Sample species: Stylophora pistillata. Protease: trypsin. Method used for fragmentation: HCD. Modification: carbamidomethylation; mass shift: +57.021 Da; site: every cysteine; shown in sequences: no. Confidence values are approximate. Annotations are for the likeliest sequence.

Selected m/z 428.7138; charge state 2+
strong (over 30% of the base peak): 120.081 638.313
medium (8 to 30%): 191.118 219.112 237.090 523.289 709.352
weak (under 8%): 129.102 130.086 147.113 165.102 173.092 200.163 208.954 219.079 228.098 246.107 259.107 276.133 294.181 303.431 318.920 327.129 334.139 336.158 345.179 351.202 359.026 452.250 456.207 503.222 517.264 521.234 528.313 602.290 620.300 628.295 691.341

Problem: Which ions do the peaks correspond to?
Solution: y1 +K 147.113, y2 +F 294.181, y3 +G 351.202, y4 +T 452.250, y5 +A 523.289, y6 +D 638.313, y7 +A 709.352, b2 +FA 219.112, b3 +D 334.139, y1-H2O 129.102, y1-NH3 130.086, y6-H2O 620.300, y7-H2O 691.341, a2 191.118, int AT 173.092, imm(F) 120.081

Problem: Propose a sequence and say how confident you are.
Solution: FADATGFK 99%